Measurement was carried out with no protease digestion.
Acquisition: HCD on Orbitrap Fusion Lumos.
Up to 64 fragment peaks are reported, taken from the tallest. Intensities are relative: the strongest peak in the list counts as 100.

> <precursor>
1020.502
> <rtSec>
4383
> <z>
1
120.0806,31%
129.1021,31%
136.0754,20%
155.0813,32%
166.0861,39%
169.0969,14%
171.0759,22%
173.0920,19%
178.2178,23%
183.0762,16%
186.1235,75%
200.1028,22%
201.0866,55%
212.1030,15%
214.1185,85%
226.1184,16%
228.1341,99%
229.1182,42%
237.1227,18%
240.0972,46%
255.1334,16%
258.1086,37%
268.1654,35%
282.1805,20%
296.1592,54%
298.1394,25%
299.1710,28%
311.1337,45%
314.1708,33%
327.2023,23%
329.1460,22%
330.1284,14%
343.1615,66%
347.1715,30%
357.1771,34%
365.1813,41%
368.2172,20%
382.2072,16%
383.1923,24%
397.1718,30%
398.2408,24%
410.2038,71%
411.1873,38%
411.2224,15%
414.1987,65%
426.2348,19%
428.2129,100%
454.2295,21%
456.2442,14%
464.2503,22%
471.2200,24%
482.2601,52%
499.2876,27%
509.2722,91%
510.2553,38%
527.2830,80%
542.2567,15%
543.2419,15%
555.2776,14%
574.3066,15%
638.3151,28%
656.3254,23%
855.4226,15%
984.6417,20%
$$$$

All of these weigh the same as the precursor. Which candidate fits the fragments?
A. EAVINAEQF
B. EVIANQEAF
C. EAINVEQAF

EAINVEQAF, option C.

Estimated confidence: 99%
Peaks accounted for:
120.0806 F immonium
166.0861 y1
173.0920 a2
201.0866 b2
237.1227 y2
299.1710 internal AIN
311.1337 internal EQA-18
314.1708 b3
327.2023 internal INV
329.1460 internal EQA
343.1615 internal NVE
347.1715 y3-18
357.1771 internal VEQ
365.1813 y3
398.2408 internal AINV
410.2038 b4-18
411.1873 b4-17
428.2129 b4
456.2442 internal INVE
471.2200 internal NVEQ
499.2876 a5
509.2722 b5-18
510.2553 b5-17
527.2830 b5
638.3151 b6-18
656.3254 b6
855.4226 b8